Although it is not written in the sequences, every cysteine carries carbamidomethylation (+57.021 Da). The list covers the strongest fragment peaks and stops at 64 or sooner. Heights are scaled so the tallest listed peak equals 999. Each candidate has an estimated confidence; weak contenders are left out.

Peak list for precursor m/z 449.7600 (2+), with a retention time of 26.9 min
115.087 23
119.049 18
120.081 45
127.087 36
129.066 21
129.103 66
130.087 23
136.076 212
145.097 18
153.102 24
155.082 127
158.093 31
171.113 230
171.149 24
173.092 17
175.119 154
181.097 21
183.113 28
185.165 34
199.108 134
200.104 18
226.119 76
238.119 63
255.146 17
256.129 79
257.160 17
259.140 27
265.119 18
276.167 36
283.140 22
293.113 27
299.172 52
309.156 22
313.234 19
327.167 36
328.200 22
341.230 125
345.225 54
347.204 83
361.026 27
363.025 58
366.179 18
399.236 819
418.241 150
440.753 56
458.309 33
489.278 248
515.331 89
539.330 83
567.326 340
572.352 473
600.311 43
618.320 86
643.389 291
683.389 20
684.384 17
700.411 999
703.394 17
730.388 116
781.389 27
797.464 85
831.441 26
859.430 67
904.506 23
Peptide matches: {"TPGAGGLAVR": "99%"}
Mods: none
Calculated monoisotopic mass: 897.5032 Da
Error: +2.5 ppm
Explained intensity: 65%
Protein match: N-acetylglucosamine-1-phosphodiester alpha-N-acetylglucosaminidase (NAGPA, Q9UK23)
Location: 70-79
Order not shown by the fragments: A8-V9
Marked peaks: [(175.119, "y1+ +R"), (345.225, "y3+ +AV"), (458.309, "y4+ +L"), (515.331, "y5+ +G"), (572.352, "y6+ +G"), (643.389, "y7+ +A"), (700.411, "y8+ +G"), (797.464, "y9+ +P"), (399.236, "y9++"), (199.108, "b2+ +TP"), (256.129, "b3+ +G"), (327.167, "b4+ +A"), (158.093, "y1-NH3+"), (257.160, "y2-NH3+"), (328.200, "y3-NH3+"), (683.389, "y8-NH3+"), (181.097, "b2-H2O+"), (238.119, "b3-H2O+"), (309.156, "b4-H2O+"), (366.179, "b5-H2O+"), (171.113, "a2+"), (299.172, "a4+"), (440.753, "parent-H2O++"), (127.087, "int(PG-CO)"), (129.066, "int(GA)"), (155.082, "int(PG)"), (226.119, "int(PGA)"), (283.140, "int(PGAG)")]

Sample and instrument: Biological source: Homo sapiens. Method used for fragmentation: HCD.